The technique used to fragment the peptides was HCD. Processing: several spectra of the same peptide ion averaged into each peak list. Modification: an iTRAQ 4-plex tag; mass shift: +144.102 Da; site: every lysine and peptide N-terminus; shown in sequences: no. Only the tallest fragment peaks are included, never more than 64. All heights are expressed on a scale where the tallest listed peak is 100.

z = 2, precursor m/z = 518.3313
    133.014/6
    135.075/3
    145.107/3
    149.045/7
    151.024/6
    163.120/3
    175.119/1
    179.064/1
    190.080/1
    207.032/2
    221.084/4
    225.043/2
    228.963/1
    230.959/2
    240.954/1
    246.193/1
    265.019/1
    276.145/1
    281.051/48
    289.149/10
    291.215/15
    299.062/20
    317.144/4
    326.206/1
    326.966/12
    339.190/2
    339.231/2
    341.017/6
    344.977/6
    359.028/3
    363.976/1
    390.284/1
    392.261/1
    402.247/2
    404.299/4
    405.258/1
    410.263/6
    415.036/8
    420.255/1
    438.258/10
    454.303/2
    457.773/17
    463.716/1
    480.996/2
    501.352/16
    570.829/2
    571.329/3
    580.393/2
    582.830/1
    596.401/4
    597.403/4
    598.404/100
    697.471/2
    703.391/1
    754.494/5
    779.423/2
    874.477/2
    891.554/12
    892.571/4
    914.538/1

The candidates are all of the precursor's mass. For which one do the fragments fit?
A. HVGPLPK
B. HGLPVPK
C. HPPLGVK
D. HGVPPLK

The peptide is HGVPPLK (D).

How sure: 0.99
Fragment matches:
- 145.107: cleaved tag
- 291.215: y1
- 339.190: b2
- 404.299: y2
- 410.263: a3
- 438.258: b3
- 501.352: y3
- 580.393: y4-H2O
- 598.404: y4
- 697.471: y5
- 754.494: y6